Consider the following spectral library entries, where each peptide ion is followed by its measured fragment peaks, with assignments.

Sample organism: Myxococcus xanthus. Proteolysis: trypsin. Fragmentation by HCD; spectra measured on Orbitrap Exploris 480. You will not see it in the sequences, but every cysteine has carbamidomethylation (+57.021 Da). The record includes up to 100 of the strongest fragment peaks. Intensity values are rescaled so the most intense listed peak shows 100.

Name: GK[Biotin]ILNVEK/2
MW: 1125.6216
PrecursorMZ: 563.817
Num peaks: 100
251.1494 11
258.1444 20 y(2)-H2O
276.1553 29 y(2)
281.1501 5
284.1968 23
286.1414 4
288.2043 4
305.1976 4
310.1102 3
310.1581 100
322.1871 23
327.2046 3 int(LNV)
333.1927 3
341.2198 4 int(ILN)
343.1608 3 int(NVE)
355.1888 7
355.2700 3
375.2236 16 y(3)
377.2263 4
379.2172 4
379.7013 6
383.1739 19
383.2697 4
395.1732 12 b(2)-NH3
405.2247 3
412.2006 56 b(2)
414.7401 4
423.2364 4
437.2185 3
440.2833 3 int(ILNV)
450.2149 4
463.7491 5
468.2651 4 int(K[Biotin]I)
471.2638 3
472.2491 5
489.2662 35 y(4)
492.2573 5
496.2635 4
497.2874 6 a(3)
502.2913 5
507.2706 7 b(3)-H2O
517.2946 3
522.2583 3
522.9587 3
523.2986 5
525.2852 49 b(3)
528.9665 11
529.3047 9
535.3069 15 y(7)++
542.2993 4
545.2966 4
546.3025 8
550.3007 6
554.8102 3 prec-H2O++
555.3088 5 prec-NH3++
559.3029 4
568.3034 3
591.8374 5
592.3389 5
602.2286 3
602.3512 57 y(5)
613.3287 3
618.2857 3
621.3378 11 b(4)-NH3
638.3713 11 b(4)
641.8439 3
642.3448 3
646.0956 3
646.3461 4
649.8569 3
654.3566 5
660.3525 4
678.3702 3
684.8724 4
686.3900 4
691.3840 5
694.3464 4
695.3174 5
715.4344 76 y(6)
721.3762 3
735.3959 4
747.3934 3
752.4036 9
753.4267 8
757.4339 6
758.4170 5
766.3506 4
788.4509 3
802.4449 3
824.4617 9
828.4717 4
829.4474 5
834.4686 3
841.4034 3
851.4816 15 b(6)
876.4730 3
901.5407 3
923.5288 5
926.4818 10
980.5309 5 b(7)
P(correct): 0.90

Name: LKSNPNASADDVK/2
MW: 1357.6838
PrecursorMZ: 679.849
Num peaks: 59
250.1056 2
272.1725 6
283.1408 3 int(PNA)
285.1548 3
311.2085 7 b(3)-H2O
313.1536 4
329.2193 11 b(3)
330.1766 4 int(KSN)
340.1617 3
341.1477 6
358.1721 12
361.2097 9 y(3)
398.2426 4
415.2676 2 a(4)
416.4007 2
425.2538 3 b(4)-H2O
426.2389 6 b(4)-NH3
443.2621 13 b(4)
458.7231 12 y(9)++
476.2378 5 y(4)
515.7521 2
547.2695 5 y(5)
556.2383 4 int(PNASAD)
557.2625 5 b(11)++
614.7976 4 y(12)-NH3++
623.3076 29 y(12)++
628.7927 11
634.3055 14 y(6)
635.3170 2
661.4044 17
661.8301 2
662.3138 3
670.8494 13 prec-H2O++
671.3610 16
671.8329 6
672.2621 3
705.3428 9 y(7)
725.3913 5 b(7)
770.3283 3
812.4252 3 b(8)
819.3875 7 y(8)
872.3495 4
898.4255 3 y(9)-H2O
916.4383 83 y(9)
971.4171 3
998.4946 7 b(10)
1000.4463 4
1013.4690 2
1030.4811 20 y(10)
1086.4365 4
1095.5077 4 b(11)-H2O
1099.5005 8 y(11)-H2O
1113.5177 43 b(11)
1117.1952 3
1117.2839 2
1117.5127 100 y(11)
1195.5894 3
1212.5912 13 b(12)
1256.5813 4
P(correct): 0.99

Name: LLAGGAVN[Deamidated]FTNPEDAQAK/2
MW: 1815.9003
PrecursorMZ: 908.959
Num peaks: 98
254.1485 2
257.1237 18 int(AGGA)
257.1599 4
271.1764 3
285.1556 6 int(GGAV)
298.2110 5 b(3)
299.1713 6 int(LAGG)
311.1689 1
325.1860 6
327.2379 2 a(4)
328.1991 10 y(3)-H2O
329.1853 2 y(3)-NH3
342.2139 6
346.2066 5 y(3)
355.2365 2 b(4)
356.1920 10
367.2320 2
370.2079 22
384.2596 5 a(5)
398.2397 2
412.2586 6 b(5)
417.2468 12 y(4)
424.2549 5
438.2699 7
441.2802 5
455.2981 12 a(6)
462.2336 2
466.2995 2
469.2778 17
483.2914 20 b(6)
511.3209 3
519.2320 2
524.2780 2
532.2756 8 y(5)
537.3383 4
541.2274 2 int(PEDAQ)
547.2453 2
554.3647 9 a(7)
564.3553 2 b(7)-H2O
577.2650 1
582.3631 11 b(7)
597.2626 1
617.3071 2
618.2892 3 y(11)++
630.2818 2
633.3047 2
648.2931 2
661.3160 2 y(6)
667.8118 10 y(12)++
697.3802 3 b(8)
724.3646 2
741.3468 2 y(7)-NH3
751.3566 2 y(15)-H2O++
751.8459 2 y(15)-NH3++
758.3669 44 y(7)
760.3600 3 y(15)++
778.3755 2
786.8651 2 y(16)-H2O++
787.3632 3 y(16)-NH3++
795.8743 7 y(16)++
798.4238 1
838.4158 2
844.4472 3 b(9)
852.4122 3 y(17)++
855.3822 2 y(8)-NH3
857.4237 2
858.4507 2
872.4116 17 y(8)
874.3941 2
890.4371 2
891.4339 2
895.4259 8
899.9410 4 prec-H2O++
900.4537 5 prec-NH3++
973.4574 28 y(9)
994.4930 5
1018.4017 3
1041.5409 2 b(11)-H2O
1059.5432 4 b(11)
1065.5321 3
1089.4304 2
1120.5288 21 y(10)
1152.5715 6
1191.5568 2
1217.5514 3 y(11)-H2O
1218.5276 6 y(11)-NH3
1235.5544 100 y(11)
1236.9171 2
1281.6115 4
1283.6521 2
1316.6320 2 y(12)-H2O
1317.5940 3 y(12)-NH3
1334.6213 42 y(12)
1405.6656 9 y(13)
1444.6732 2 y(14)-H2O
1462.6937 9 y(14)
1519.7037 17 y(15)
1590.7512 12 y(16)
P(correct): 0.99